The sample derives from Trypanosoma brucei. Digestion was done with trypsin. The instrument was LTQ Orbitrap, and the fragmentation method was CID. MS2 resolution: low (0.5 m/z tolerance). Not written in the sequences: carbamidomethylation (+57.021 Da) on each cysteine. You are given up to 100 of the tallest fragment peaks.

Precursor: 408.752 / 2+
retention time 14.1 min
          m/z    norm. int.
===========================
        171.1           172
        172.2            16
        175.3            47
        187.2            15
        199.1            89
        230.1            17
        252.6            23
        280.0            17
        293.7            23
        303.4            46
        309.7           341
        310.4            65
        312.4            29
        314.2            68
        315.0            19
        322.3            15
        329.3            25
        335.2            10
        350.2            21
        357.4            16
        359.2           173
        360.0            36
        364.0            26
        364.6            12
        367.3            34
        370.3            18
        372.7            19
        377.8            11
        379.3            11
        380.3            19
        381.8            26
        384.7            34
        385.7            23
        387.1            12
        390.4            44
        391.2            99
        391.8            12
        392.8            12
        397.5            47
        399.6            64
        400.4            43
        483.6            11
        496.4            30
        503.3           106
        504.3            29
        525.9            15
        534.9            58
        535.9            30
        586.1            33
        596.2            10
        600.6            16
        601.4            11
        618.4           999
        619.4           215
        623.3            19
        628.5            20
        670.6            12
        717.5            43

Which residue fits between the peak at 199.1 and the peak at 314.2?
The separation is 115.1, consistent with aspartate (D) at residue mass 115.0.

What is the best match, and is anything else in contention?
VVDVTKR
Probability correct: 0.98
Competing matches: none

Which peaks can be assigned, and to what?
a2 at 171.1; y1 at 175.3; b2 at 199.1; y2 at 303.4; y5^2 at 309.7; b3 at 314.2; y6^2 at 359.2; b5-H2O at 496.4; y4 at 503.3; y4+i at 504.3; y5 at 618.4; y5+i at 619.4; y6 at 717.5